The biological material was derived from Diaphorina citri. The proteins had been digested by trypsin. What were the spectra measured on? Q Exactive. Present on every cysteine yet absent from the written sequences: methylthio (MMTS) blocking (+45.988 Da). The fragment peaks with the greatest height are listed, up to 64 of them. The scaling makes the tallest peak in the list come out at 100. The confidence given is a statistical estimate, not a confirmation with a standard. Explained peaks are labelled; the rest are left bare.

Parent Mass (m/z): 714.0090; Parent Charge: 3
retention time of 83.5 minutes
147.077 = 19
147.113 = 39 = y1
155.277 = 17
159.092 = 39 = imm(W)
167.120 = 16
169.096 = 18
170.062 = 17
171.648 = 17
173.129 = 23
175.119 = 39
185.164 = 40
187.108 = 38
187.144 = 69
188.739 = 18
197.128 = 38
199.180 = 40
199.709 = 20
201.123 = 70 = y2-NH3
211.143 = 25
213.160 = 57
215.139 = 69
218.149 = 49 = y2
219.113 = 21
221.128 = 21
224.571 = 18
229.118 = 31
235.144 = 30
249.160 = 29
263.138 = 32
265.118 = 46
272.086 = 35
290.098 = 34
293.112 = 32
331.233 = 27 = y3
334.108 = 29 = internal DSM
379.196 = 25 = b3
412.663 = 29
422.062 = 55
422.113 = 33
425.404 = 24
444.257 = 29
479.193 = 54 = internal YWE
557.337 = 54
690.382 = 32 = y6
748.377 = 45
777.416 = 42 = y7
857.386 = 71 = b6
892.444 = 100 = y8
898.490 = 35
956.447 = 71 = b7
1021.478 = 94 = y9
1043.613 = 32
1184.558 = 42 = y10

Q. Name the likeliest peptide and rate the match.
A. SKYWEYVYEDSMDLIAK (prob. 0.90)

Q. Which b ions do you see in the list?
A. b3, b6 and b7.

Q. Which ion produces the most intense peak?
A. You are looking at y8 at m/z 892.444, which corresponds to the last 8 residues (DSMDLIAK), charge 1+.

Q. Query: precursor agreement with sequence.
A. Error in ppm: +8.5 (calculated m/z 714.0030).

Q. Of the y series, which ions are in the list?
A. y1, y2, y3, y6, y7, y8, y9 and y10.